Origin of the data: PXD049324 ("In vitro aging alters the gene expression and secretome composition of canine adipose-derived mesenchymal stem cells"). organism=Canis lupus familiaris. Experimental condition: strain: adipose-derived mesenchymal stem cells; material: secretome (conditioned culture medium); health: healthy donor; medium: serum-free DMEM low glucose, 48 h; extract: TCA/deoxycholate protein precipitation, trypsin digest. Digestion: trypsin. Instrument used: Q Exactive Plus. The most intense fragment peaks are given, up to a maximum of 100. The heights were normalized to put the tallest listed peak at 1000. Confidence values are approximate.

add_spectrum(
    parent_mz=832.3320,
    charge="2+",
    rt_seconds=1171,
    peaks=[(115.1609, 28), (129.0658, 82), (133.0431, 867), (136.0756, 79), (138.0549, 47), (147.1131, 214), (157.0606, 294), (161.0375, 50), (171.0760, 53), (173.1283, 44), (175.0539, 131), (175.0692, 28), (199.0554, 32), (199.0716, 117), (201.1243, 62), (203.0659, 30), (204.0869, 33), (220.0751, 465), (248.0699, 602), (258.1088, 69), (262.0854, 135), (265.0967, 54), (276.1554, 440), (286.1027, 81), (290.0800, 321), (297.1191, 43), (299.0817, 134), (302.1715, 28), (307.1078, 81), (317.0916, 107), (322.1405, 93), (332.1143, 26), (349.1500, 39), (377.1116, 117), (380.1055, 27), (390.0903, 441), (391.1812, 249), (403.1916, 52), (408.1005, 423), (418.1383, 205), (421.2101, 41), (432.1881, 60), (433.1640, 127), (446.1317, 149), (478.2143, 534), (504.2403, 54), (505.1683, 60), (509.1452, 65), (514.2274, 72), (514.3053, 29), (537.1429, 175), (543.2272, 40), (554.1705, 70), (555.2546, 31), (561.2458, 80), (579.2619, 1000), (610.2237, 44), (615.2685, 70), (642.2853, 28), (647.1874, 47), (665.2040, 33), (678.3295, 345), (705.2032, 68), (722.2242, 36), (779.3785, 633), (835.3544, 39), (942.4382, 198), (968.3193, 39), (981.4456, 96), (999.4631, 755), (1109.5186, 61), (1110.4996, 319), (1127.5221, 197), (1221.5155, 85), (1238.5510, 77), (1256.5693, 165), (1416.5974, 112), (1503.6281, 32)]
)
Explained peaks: 147.1131 is y1 +K | 276.1554 is y2 +E | 391.1812 is y3 +D | 478.2143 is y4 +S | 579.2619 is y5 +T | 678.3295 is y6 +V | 779.3785 is y7 +T | 942.4382 is y8 +Y | 999.4631 is y9 +G | 1127.5221 is y10 +Q | 1256.5693 is y11 +E | 1416.5974 is y12 +C[+57.0215] | 1503.6281 is y13 +S | 248.0699 is b2 +C[+57.0215]S | 408.1005 is b3 +C[+57.0215] | 537.1429 is b4 +E | 665.2040 is b5 +Q | 722.2242 is b6 +G | 561.2458 is y5-18 | 981.4456 is y9-18 | 1109.5186 is y10-18 | 1110.4996 is y10-17 | 555.2546 is y10-18^2+ | 1238.5510 is y11-18 | 390.0903 is b3-18 | 647.1874 is b5-18 | 705.2032 is b6-17 | 968.3193 is b8-18 | 133.0431 is a1 | 220.0751 is a2 | 380.1055 is a3 | 509.1452 is a4 | 173.1283 is int(TV-28) | 201.1243 is int(TV) | 203.0659 is int(SD) | 258.1088 is int(EQ) | 262.0854 is int(C[+57.0215]E-28) | 290.0800 is int(C[+57.0215]E) | 302.1715 is int(TVT) | 322.1405 is int(GYT) | 349.1500 is int(QGY) | 377.1116 is int(SC[+57.0215]E) | 418.1383 is int(C[+57.0215]EQ) | 421.2101 is int(GYTV) | 505.1683 is int(SC[+57.0215]EQ) | 136.0756 is immonium Y
ID: C[+57.0215]SC[+57.0215]EQGYTVTSDEK (99%)
Modifications: carbamidomethylation on C1 and carbamidomethylation on C3
Calculated mass: 1662.6502 Da
Precursor error: -0.4 ppm
Intensity explained: 81%
Neutral mass: 1662.649 Da
Order not shown by the fragments: none